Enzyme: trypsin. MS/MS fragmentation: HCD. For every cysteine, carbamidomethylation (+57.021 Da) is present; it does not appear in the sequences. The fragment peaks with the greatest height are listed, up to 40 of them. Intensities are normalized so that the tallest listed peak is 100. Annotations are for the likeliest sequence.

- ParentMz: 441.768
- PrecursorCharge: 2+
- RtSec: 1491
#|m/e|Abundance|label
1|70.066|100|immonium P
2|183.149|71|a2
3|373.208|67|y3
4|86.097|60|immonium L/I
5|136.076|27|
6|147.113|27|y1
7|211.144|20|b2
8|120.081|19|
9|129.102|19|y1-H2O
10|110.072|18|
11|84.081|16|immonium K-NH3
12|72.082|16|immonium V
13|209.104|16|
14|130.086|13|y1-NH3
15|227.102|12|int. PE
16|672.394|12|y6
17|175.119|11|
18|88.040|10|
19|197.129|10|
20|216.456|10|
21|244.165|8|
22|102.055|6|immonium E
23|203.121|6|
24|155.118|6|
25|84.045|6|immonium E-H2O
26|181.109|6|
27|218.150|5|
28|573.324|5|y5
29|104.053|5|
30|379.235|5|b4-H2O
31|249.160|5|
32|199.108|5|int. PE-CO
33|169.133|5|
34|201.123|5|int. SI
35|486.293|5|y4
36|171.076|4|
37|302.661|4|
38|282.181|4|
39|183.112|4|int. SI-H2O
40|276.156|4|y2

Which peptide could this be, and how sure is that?
PIVSIPEK [almost certain]

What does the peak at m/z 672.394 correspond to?
For m/z 672.394, the assignment is y6: the last 6 residues (VSIPEK), charge 1+.